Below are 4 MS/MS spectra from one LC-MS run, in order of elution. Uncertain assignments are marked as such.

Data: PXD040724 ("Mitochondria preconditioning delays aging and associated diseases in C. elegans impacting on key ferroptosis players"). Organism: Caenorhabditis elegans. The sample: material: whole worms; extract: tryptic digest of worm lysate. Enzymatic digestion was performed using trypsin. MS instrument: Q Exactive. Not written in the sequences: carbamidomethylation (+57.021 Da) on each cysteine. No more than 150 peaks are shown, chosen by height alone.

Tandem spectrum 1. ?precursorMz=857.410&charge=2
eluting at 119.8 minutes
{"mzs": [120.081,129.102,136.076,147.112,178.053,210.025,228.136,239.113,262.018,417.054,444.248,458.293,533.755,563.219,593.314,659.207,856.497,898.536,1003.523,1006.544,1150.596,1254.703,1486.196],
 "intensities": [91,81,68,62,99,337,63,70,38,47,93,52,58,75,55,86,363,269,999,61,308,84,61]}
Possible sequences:
1. GNNNYFPAELMTVSR at M+1 (confidence 0.60)
Neutral mass: 1712.805 Da (M+1 peak)
Peak labels:
120.081: imm F
136.076: imm Y
444.248: y_4-H2O
563.219: b_5
593.314: y_5
1003.523: y_9
1150.596: y_10

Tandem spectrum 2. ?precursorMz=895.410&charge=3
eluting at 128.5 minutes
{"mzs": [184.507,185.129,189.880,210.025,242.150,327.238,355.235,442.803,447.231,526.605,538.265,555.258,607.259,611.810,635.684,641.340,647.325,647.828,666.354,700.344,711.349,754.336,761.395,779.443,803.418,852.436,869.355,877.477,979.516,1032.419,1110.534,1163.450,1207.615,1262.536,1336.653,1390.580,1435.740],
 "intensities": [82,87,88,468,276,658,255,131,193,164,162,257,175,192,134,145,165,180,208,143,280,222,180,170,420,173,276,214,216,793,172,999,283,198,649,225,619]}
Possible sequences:
1. HKAAEESVQELAQVMYDFCGQSR at M+1 (confidence 0.99)
Elemental formula: C113H175N33O39S2
Neutral mass: 2683.208 Da (M+1 peak)
Residues whose order the peaks leave open: H1-V8, Q9-E10, G20-R23
Peak labels:
185.129: internal LA
447.231: y_4
555.258: b_10^2
607.259: y_5
611.810: b_11^2
647.325: b_12^2
647.828: b_12^2 isotope
711.349: b_13^2
754.336: y_6
852.436: b_8
869.355: y_7
1032.419: y_8
1163.450: y_9
1262.536: y_10
1390.580: y_11

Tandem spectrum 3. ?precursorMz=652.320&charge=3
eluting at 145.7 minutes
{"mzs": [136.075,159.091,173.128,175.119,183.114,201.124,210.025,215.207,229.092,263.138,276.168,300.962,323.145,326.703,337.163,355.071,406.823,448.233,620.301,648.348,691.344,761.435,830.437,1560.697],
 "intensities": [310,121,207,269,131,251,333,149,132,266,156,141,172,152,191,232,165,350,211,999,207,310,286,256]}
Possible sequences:
1. VTEEFLMNNDLSLLCR at M+1 (confidence 0.80)
Neutral mass: 1953.938 Da (M+1 peak)
Peak labels:
173.128: a_2
175.119: y_1
183.114: b_2-H2O
201.124: b_2
229.092: internal NN
448.233: y_3
648.348: y_5
761.435: y_6

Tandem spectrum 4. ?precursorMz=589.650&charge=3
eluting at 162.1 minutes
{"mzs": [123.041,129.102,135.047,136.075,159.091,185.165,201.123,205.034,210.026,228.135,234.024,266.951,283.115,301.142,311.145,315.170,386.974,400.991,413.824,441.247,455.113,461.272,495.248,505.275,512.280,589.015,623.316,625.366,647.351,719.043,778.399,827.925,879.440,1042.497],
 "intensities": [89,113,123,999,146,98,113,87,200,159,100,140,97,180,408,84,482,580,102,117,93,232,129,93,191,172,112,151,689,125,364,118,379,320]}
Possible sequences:
1. LNNVAIVYTMWSNLK at M+1 (confidence 0.99)
Elemental formula: C81H128N20O22S
Neutral mass: 1765.928 Da (M+1 peak)
Residues whose order the peaks leave open: L1-N2, N3-V4, S12-K15
Peak labels:
129.102: y_1-H2O
136.075: imm Y
159.091: imm W
228.135: b_2
315.170: y_5-H2O^2
441.247: b_4
461.272: y_4
512.280: b_5
625.366: b_6
647.351: y_5
778.399: y_6
879.440: y_7
1042.497: y_8